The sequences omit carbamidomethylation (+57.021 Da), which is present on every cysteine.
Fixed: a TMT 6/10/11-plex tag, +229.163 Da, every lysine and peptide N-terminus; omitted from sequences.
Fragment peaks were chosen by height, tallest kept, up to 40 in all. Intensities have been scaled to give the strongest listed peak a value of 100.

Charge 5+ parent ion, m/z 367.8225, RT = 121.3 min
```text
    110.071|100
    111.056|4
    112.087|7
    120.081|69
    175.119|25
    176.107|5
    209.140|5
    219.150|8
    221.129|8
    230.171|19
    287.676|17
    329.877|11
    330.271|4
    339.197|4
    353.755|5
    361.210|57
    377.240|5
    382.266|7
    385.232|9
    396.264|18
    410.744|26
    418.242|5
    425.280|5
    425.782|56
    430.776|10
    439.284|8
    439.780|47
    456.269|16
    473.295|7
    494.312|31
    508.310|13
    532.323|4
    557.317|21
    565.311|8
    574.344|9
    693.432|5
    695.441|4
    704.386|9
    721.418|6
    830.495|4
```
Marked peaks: y(1)+ at 175.119 | y(4)+ at 473.295 | y(5)+ at 574.344 | y(5)++ at 287.676 | y(6)+ at 721.418 | y(6)++ at 361.210 | y(7)++ at 410.744 | b(1)+ at 377.240 | b(3)++ at 396.264 | b(4)++ at 439.780 | b(5)++ at 508.310 | y(3)-NH3+ at 385.232 | y(4)-NH3+ at 456.269 | y(5)-NH3+ at 557.317 | y(6)-NH3+ at 704.386 | b(4)-H2O++ at 430.776 | imm. H at 110.071 | imm. R-NH3 at 112.087 | imm. F at 120.081 | cleaved tag at 230.171
Sequence: FKGSHVFTAARR
How sure: almost certain
Chemical formula: C78[13C]8H137N23[15N]2O19 | Intensity explained: 72% | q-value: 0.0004 | Source protein: Lupus La protein homolog (Ssb, P32067)

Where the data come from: Species of origin: Mus musculus. Peptides were produced with trypsin as the protease. The instrument in this experiment was LTQ Orbitrap Elite; ions were fragmented by HCD.